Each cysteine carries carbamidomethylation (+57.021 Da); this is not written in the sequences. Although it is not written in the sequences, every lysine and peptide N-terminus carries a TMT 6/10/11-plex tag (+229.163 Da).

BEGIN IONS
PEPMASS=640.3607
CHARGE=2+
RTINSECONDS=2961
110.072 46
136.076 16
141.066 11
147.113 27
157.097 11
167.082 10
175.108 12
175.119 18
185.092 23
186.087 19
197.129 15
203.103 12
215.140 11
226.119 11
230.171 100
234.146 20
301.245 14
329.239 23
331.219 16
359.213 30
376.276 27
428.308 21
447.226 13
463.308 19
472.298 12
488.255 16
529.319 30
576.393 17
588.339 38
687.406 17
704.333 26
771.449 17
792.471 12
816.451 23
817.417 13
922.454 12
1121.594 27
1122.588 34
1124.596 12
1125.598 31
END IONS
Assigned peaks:
| m/z | ion |
|---|---|
| 376.28 | y1 |
| 463.31 | y2 |
| 576.39 | y3 |
| 792.47 | y5 |
| 359.21 | b1 |
| 488.26 | b2 |
| 704.33 | b4 |
| 817.42 | b5 |
| 331.22 | a1 |
| 230.17 | whole tag |
Putative peptide: EESELSK (near certain)
Calculated monoisotopic mass: 1278.7073 Da; Matched intensity: 32%; Bonds covered: 5 of 6; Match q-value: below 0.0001; Precursor neutral mass: 1278.707 Da

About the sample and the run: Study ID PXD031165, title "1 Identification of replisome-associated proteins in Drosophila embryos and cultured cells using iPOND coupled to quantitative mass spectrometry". The sample is from Drosophila melanogaster. Sample details: extract: iPOND streptavidin pull-down of EdU-labelled nascent chromatin; multiplexed conditions: EdU pulse and thymidine chase replicates. Proteins were cut into peptides with trypsin. Which fragmentation method? HCD.